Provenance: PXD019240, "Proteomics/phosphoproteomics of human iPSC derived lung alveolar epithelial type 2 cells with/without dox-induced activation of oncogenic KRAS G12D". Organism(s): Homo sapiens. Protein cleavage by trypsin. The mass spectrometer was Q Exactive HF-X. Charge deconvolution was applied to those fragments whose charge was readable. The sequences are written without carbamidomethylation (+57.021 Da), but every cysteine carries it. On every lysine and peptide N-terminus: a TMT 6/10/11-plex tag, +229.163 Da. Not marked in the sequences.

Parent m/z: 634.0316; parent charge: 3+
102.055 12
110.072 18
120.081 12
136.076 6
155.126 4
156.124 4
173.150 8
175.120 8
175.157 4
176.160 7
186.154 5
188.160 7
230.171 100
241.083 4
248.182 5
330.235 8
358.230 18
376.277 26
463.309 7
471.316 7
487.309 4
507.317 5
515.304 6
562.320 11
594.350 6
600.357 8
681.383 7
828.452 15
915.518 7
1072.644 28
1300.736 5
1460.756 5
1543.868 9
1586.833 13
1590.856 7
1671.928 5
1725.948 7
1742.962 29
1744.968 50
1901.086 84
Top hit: QLEKDFSSMK
Estimated confidence: 0.99
Calculated mass: 1899.0744 Da
Cleavages seen: 8 of 9
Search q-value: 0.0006
Protein: Large ribosomal subunit protein uL3 (RPL3, P39023)
Protein's organism: Homo sapiens
Assignments:
| m/z | ion |
|---|---|
| 102.06 | imm(E) |
| 120.08 | imm(F) |
| 230.17 | tag ion |
| 330.24 | a1 |
| 358.23 | b1 |
| 376.28 | y1 |
| 471.32 | b2 |
| 507.32 | y2 |
| 594.35 | y3 |
| 600.36 | b3 |
| 681.38 | y4 |
| 828.45 | y5 |
| 1072.64 | b5 |
| 1300.74 | y7 |